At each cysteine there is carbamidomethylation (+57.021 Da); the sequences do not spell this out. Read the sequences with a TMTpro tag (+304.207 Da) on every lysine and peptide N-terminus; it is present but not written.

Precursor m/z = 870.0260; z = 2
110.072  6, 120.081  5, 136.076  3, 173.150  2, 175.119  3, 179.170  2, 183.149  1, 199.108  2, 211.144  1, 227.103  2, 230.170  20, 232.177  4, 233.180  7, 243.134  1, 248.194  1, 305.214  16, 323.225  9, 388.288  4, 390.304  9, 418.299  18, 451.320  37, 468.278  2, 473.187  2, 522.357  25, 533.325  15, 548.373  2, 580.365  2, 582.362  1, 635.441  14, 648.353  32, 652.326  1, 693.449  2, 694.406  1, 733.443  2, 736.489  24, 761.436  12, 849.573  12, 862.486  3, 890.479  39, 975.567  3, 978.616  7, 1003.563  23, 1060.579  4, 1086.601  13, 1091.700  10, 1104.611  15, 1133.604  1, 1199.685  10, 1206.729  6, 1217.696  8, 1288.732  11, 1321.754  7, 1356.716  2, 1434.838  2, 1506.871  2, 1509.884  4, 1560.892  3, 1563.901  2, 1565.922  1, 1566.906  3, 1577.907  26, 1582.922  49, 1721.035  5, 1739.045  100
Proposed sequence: IDDLEITLAK
How sure: low
Alternative assignments: IDDLELTLAK (low)
Neutral mass: 1738.037 Da
Fragment assignments (first sequence):
110.072  6 (n/a), 120.081  5 (n/a), 136.076  3 (n/a), 173.150  2 (n/a), 175.119  3 (n/a), 179.170  2 (n/a), 183.149  1 (n/a), 199.108  2 (n/a), 211.144  1 (n/a), 227.103  2 (n/a), 230.170  20 (n/a), 232.177  4 (n/a), 233.180  7 (n/a), 243.134  1 (int LE), 248.194  1 (n/a), 305.214  16 (tag ion), 323.225  9 (n/a), 388.288  4 (n/a), 390.304  9 (a1), 418.299  18 (b1), 451.320  37 (y1), 468.278  2 (n/a), 473.187  2 (int DDLE), 522.357  25 (y2), 533.325  15 (b2), 548.373  2 (n/a), 580.365  2 (n/a), 582.362  1 (n/a), 635.441  14 (y3), 648.353  32 (b3), 652.326  1 (n/a), 693.449  2 (n/a), 694.406  1 (n/a), 733.443  2 (a4), 736.489  24 (y4), 761.436  12 (b4), 849.573  12 (y5), 862.486  3 (a5), 890.479  39 (b5), 975.567  3 (a6), 978.616  7 (y6), 1003.563  23 (b6), 1060.579  4 (n/a), 1086.601  13 (b7-H2O), 1091.700  10 (y7), 1104.611  15 (b7), 1133.604  1 (n/a), 1199.685  10 (b8-H2O), 1206.729  6 (y8), 1217.696  8 (b8), 1288.732  11 (b9), 1321.754  7 (y9), 1356.716  2 (n/a), 1434.838  2 (n/a), 1506.871  2 (n/a), 1509.884  4 (n/a), 1560.892  3 (n/a), 1563.901  2 (n/a), 1565.922  1 (n/a), 1566.906  3 (n/a), 1577.907  26 (n/a), 1582.922  49 (n/a), 1721.035  5 (n/a), 1739.045  100 (p)

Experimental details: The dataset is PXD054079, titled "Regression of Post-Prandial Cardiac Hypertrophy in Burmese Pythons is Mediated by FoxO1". The sample derives from Python bivittatus. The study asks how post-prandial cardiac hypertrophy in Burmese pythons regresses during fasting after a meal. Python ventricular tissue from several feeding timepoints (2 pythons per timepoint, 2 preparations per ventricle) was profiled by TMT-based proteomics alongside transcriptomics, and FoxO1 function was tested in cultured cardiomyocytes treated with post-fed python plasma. The sample: material: heart ventricle tissue; mixed: pooled feeding timepoints (TMT multiplex). Protease for the digest: trypsin. The measurements were made on Q Exactive HF-X. These are deconvoluted peaks, so an ion of higher charge, the precursor included, can appear at its 1+ m/z.